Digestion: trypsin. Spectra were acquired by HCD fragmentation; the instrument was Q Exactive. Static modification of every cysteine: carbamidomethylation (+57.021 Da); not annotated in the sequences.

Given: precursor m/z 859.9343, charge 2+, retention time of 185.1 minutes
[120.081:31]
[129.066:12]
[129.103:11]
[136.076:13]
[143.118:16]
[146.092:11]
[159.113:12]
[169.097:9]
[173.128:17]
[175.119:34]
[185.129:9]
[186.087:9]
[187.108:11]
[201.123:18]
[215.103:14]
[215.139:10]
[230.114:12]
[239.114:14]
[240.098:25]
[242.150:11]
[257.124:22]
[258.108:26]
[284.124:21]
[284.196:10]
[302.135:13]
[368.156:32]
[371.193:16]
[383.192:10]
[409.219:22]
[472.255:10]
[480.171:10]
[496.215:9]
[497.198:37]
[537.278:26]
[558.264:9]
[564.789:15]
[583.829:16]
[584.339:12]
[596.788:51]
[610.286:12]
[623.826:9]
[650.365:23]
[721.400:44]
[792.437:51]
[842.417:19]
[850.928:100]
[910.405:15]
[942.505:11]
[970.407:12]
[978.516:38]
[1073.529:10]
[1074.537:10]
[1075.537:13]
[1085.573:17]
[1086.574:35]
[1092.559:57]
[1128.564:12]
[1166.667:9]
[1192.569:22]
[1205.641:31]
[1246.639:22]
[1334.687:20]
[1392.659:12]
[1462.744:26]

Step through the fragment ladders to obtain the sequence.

The 2+ precursor ion, m/z 859.9343, has neutral mass 1717.854 Da.

y ladder, read from the C-terminal end, beginning with water plus a proton (19.018):
y1 175.119: +156.101 = R
y3 409.219: +234.100 = a gap (could be A + Y, or F + S, or H + P, in either order)
y4 537.278: +128.059 = Q
y5 650.365: +113.087 = L/I
y6 721.400: +71.035 = A
y7 792.437: +71.037 = A
y8 978.516: +186.079 = W
y9 1092.559: +114.043 = N
y10 1205.641: +113.082 = L/I
y11 1334.687: +129.046 = E
y12 1462.744: +128.057 = Q
Going from the last y ion to the whole peptide (MH+): 256.12 = maybe Q + Q

That gives [256.12]QELNWAALQ[234.100]R; these steps do not settle the rest. Each L may be isoleucine.

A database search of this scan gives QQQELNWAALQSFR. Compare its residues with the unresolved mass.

256.12: QQ, 256.117 by calculation
234.100: SF, 234.100 by calculation
Peptide mass: 1717.854 Da (calculated).

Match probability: 0.99
Ion assignments: 120.081: imm F; 175.119: y1; 185.129: int AL; 230.114: int QE-CO; 239.114: b2-H2O; 240.098: b2-NH3; 242.150: int LQ; 257.124: b2; 258.108: int QE; 368.156: b3-NH3; 371.193: int QEL; 409.219: y3; 496.215: b4-H2O; 497.198: b4-NH3; 537.278: y4; 610.286: b5-NH3; 650.365: y5; 721.400: y6; 792.437: y7; 850.928: precursor-H2O++; 910.405: b7-NH3; 978.516: y8; 1075.537: y9-NH3; 1092.559: y9; 1205.641: y10; 1334.687: y11; 1462.744: y12